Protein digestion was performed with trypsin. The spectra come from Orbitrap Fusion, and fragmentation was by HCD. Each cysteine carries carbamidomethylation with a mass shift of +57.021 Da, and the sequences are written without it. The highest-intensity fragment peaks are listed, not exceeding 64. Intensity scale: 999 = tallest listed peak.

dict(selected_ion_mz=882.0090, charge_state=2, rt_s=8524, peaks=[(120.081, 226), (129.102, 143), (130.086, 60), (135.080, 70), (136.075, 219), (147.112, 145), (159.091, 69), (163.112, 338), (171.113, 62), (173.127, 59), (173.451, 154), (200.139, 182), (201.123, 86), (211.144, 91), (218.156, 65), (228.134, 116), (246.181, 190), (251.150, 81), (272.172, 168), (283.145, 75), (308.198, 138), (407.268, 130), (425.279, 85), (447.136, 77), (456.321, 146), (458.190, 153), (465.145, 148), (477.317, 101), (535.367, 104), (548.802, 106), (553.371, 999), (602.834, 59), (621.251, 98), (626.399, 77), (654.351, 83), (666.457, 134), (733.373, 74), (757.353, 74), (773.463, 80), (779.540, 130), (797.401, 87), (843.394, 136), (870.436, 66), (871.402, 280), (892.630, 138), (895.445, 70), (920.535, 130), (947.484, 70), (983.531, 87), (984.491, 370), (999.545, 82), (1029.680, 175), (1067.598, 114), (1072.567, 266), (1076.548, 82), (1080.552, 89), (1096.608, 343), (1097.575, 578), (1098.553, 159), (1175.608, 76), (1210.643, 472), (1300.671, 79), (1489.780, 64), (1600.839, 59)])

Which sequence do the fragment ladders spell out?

Precursor m/z 882.0090, charge 2+, neutral mass 1762.003 Da.

y series, reading in from the C-terminus, initial value water plus a proton (19.018):
y1 147.112: +128.094 = K
y2 246.181: +99.069 = V
y4 456.321: +210.140 = maybe L/I + P; order not shown
y5 553.371: +97.050 = P
y6 666.457: +113.086 = L/I
y7 779.540: +113.083 = L/I
y8 892.630: +113.090 = L/I
y9 1029.680: +137.050 = H
Step from the last y ion to MH+: 733.33 = an open gap

Starting from a proton (1.007), the b series reads from the N-terminus:
b2 228.134: +227.127 = maybe A + R, or L/I + N, or Q + V; order not shown
b4 458.190: +230.056 = a gap consistent with D + D
b5 621.251: +163.061 = Y
b7 871.402: +250.151 = maybe H + L/I; order not shown
b8 984.491: +113.089 = L/I
b9 1097.575: +113.084 = L/I
b10 1210.643: +113.068 = L/I

Given the precursor mass, the b ion at 621.251 and the y ion at 1029.680 break bonds that are 113.09 apart: L/I

Together the steps give <gap 227.127><gap 230.056>YLHLLLP<gap 210.140>VK, with each open stretch written as its mass. L stands for leucine or isoleucine, which have the same mass.

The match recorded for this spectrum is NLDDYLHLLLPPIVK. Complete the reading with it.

NL accounts for the 227.127 gap (calc. 227.127).
DD accounts for the 230.056 gap (calc. 230.054).
PI accounts for the 210.140 gap (calc. 210.137).
The peptide's calculated mass is 1762.003 Da.

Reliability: secure
Labelled peaks: 129.10 (y1-H2O+), 130.09 (y1-NH3+), 136.08 (Imm-Y), 147.11 (y1+), 200.14 (a2+), 211.14 (int. LP), 228.13 (b2+), 246.18 (y2+), 251.15 (int. LH), 308.20 (int. LPP), 407.27 (int. PPIV), 456.32 (y4+), 458.19 (b4+), 477.32 (int. LHLL), 553.37 (y5+), 621.25 (b5+), 654.35 (b11++), 666.46 (y6+), 779.54 (y7+), 871.40 (b7+), 892.63 (y8+), 984.49 (b8+), 1029.68 (y9+), 1080.55 (b9-NH3+), 1097.58 (b9+), 1210.64 (b10+)